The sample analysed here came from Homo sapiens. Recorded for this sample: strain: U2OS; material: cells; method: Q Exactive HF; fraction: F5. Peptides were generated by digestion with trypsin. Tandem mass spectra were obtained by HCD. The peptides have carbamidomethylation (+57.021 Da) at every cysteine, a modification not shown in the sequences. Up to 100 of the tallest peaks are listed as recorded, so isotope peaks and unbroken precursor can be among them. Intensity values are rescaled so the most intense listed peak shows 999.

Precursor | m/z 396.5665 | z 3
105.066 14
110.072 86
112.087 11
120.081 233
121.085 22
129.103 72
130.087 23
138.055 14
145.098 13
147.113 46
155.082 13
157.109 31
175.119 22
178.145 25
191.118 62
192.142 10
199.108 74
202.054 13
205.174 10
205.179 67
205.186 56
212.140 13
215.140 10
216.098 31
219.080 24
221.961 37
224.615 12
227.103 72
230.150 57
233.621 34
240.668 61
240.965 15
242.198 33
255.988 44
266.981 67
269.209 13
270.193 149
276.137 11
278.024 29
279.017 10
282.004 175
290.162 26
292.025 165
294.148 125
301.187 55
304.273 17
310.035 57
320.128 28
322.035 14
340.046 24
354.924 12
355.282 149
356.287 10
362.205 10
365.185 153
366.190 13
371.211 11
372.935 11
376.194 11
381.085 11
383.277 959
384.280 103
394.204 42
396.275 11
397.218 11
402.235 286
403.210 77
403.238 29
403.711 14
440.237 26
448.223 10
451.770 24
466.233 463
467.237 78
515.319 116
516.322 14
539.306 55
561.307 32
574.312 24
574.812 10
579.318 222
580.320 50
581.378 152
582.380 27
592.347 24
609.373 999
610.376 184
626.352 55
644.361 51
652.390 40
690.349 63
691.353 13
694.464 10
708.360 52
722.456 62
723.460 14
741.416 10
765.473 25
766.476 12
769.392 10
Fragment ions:
b5 609.373
b3 383.277
y4 466.233
y4-CH4SO 402.235
y5 579.318
b5 isotope 610.376
y3 365.185
a5 581.378
b2 270.193
a3 355.282
y2 294.148
y5-CH4SO 515.319
b3 isotope 384.280
y4 isotope 467.237
y7++ 403.210
internal PE-CO 199.108
internal PE 227.103
y1-H2O 129.103
y6-H2O 690.349
b6 722.456
b4++ 240.668
y2-CH4SO 230.150
y3-CH4SO 301.187
y6 708.360
y6-CH4SO 644.361
y5 isotope 580.320
y1 147.113
y7-H2O++ 394.204
y4++ 233.621
a2 242.198
y5-H2O 561.307
y4-CH4SO isotope 403.238
internal TAM[+15.9949] 320.128
a5 isotope 582.380
y5++ 290.162
internal AM[+15.9949] 219.080
b5-NH3 592.347
y1-NH3 130.087
y7++ isotope 403.711
y5-CH4SO isotope 516.322
b6 isotope 723.460
y6-H2O isotope 691.353
y3 isotope 366.190
y4-H2O++ 224.615
y2-H2O 276.137
imm(R-NH3) 112.087
y7-CH4SO++ 371.211
y4-H2O 448.223
y7-CH4SO 741.416
a6 694.464
internal IT 215.140
b3++ 192.142
a3 isotope 356.287
Assignment: RIIPEITAM[+15.9949]K (firm)
Chemical formula: C52H94N14O15S | Monoisotopic mass: 1186.6744 Da | Precursor mass error: +2.8 ppm | Explained intensity: 76% | Organism: Homo sapiens | Precursor neutral mass: 1186.678 Da